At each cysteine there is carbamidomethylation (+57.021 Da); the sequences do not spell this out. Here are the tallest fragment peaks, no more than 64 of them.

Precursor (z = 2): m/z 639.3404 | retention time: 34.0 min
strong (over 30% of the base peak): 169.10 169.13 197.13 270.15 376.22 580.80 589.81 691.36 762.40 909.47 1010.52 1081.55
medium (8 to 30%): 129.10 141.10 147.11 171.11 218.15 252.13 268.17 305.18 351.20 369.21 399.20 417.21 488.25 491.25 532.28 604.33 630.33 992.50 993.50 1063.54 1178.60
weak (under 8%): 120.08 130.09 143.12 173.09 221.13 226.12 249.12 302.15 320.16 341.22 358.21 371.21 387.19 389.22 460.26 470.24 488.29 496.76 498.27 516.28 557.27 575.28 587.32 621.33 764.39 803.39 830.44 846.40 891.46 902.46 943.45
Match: VPATFASLDASAK [99%]
Formula: C57H92N14O19
Mass error: -0.1 ppm
Intensity explained: 92%
Observed mass: 1276.666 Da
Order not shown by the fragments: none
Peaks accounted for: imm F = 120.08, y1-H2O = 129.10, y1-NH3 = 130.09, int(PA-CO) = 141.10, y1 = 147.11, int(PA) = 169.10, a2 = 169.13, int(AT) = 173.09, b2 = 197.13, y2 = 218.15, int(TF-CO) = 221.13, int(TF) = 249.12, int(PAT-H2O) = 252.13, b3 = 268.17, int(PAT) = 270.15, int(ATF-H2O) = 302.15, y3 = 305.18, int(ATF) = 320.16, a4 = 341.22, b4-H2O = 351.20, y4-H2O = 358.21, b4 = 369.21, y4 = 376.22, int(ASLD) = 387.19, int(PATF) = 417.21, int(PATFA) = 488.25, a5 = 488.29, y5 = 491.25, y10-H2O++ = 496.76, b5-H2O = 498.27, b5 = 516.28, y11-H2O++ = 532.28, int(PATFAS) = 575.28, y12-H2O++ = 580.80, b6 = 587.32, y12++ = 589.81, y6 = 604.33, precursor-H2O++ = 630.33, y7 = 691.36, y8 = 762.40, y9-H2O = 891.46, b9 = 902.46, y9 = 909.47, y10-H2O = 992.50, y10 = 1010.52, y11-H2O = 1063.54, y11 = 1081.55, y12 = 1178.60

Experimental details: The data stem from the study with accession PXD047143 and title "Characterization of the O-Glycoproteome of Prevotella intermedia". Derived from Prevotella intermedia ATCC 25611 = DSM 20706. Sample details: strain: ATCC 25611. The protein sample was treated with trypsin for digestion. The peptides were measured on Orbitrap Fusion Lumos.